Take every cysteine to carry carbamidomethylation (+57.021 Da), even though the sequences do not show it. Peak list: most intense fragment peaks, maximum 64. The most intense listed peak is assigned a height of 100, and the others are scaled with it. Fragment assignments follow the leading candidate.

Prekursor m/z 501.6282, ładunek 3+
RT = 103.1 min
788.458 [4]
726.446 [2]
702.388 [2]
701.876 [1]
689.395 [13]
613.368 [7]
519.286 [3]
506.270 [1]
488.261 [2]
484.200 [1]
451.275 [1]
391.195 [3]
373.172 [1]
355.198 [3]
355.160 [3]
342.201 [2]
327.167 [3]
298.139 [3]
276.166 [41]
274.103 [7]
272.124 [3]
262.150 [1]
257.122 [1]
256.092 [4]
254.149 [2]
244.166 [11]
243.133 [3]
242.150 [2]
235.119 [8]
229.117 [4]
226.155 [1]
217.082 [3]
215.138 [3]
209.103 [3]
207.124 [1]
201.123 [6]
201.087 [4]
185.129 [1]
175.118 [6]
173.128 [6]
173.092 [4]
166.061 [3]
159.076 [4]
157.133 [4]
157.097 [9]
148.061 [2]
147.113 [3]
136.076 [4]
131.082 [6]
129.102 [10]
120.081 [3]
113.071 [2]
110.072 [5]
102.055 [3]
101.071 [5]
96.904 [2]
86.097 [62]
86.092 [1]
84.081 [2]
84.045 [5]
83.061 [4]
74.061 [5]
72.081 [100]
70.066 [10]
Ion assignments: 147.113: y1 +K, 74.061: y1^2, 244.166: y2 +P, 613.368: y5 +LQQ, 726.446: y6 +I, 159.076: b2 +AS, 506.270: b5 +LPH, 129.102: y1-18, 226.155: y2-18, 355.198: y3-17, 254.149: b3-18, 488.261: b5-18, 131.082: a2, 70.066: imm P, 84.045: imm Q-17, 84.081: imm K-17, 86.097: imm L/I, 101.071: imm Q, 110.072: imm H
Ranked matches:
- ASLPHASIILQQPK: 0.90
Mods: none
Monoisotopic mass: 1501.8617 Da
Bond coverage: 6 of 13

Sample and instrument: Experimental condition: organism: cyanobacterial consortium (Candidatus Phormidium alkaliphilum with heterotrophic bacteria); material: cell pellet; treatment: 13C-bicarbonate (2% 13C); setting: stirred photobioreactor, 16:8 h light:dark. The peptides come from proteins digested with trypsin. Fragmentation: HCD; instrument: Q Exactive.